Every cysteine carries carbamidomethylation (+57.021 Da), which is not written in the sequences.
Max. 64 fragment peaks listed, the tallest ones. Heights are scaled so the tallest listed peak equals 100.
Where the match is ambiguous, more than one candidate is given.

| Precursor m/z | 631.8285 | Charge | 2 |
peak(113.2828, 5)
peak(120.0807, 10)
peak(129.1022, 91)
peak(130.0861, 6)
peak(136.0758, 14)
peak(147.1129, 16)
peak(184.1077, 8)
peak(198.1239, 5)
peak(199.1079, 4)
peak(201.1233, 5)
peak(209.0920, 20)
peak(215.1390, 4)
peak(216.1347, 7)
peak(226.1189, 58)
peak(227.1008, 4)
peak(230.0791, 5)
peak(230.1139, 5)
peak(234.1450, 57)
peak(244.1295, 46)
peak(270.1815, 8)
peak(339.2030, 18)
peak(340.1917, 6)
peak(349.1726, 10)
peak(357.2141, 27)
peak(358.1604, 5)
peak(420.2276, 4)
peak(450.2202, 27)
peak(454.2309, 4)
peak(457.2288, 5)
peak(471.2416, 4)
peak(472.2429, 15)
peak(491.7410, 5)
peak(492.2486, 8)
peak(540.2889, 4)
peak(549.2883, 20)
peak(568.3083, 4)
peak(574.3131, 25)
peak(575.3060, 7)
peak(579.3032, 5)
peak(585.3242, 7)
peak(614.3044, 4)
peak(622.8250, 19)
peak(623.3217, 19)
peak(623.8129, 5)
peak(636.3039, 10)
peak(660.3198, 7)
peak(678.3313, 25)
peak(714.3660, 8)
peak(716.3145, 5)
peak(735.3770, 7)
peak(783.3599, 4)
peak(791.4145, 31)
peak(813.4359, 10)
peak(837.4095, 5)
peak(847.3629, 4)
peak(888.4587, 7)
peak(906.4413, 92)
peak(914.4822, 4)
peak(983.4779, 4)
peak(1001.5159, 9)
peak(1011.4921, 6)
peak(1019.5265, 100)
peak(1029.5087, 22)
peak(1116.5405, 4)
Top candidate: DKLDLEVTDSK, 99%
Modified residues: none
Formula: C53H91N13O22
Calculated mass: 1261.6402 Da
Matched intensity: 81%
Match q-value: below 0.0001
Species: Mus musculus
Precursor neutral mass: 1261.642 Da
Labelled peaks: [(147.1129, "y1"), (234.1450, "y2"), (349.1726, "y3"), (450.2202, "y4"), (549.2883, "y5"), (678.3313, "y6"), (791.4145, "y7"), (906.4413, "y8"), (1019.5265, "y9"), (574.3131, "y10++"), (244.1295, "b2"), (357.2141, "b3"), (472.2429, "b4"), (585.3242, "b5"), (714.3660, "b6"), (813.4359, "b7"), (914.4822, "b8"), (1029.5087, "b9"), (1116.5405, "b10"), (129.1022, "y1-H2O"), (130.0861, "y1-NH3"), (660.3198, "y6-H2O"), (1001.5159, "y9-H2O"), (226.1189, "b2-H2O"), (227.1008, "b2-NH3"), (339.2030, "b3-H2O"), (454.2309, "b4-H2O"), (1011.4921, "b9-H2O"), (216.1347, "a2"), (622.8250, "prec-H2O++"), (201.1233, "int. VT"), (358.1604, "int. DLE"), (457.2288, "int. DLEV"), (471.2416, "int. LDLE"), (623.3217, "prec-H2O++ M+1")]

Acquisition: Sampled organism(s): Mus musculus. Conditions of this sample: material: primary myoblasts; genotype: floxed control (Tnf flox); time: 2 days differentiation; extract: cytoplasmic protein fraction. The digest was prepared with trypsin. Recorded with HCD fragmentation (instrument: Orbitrap Exploris 480).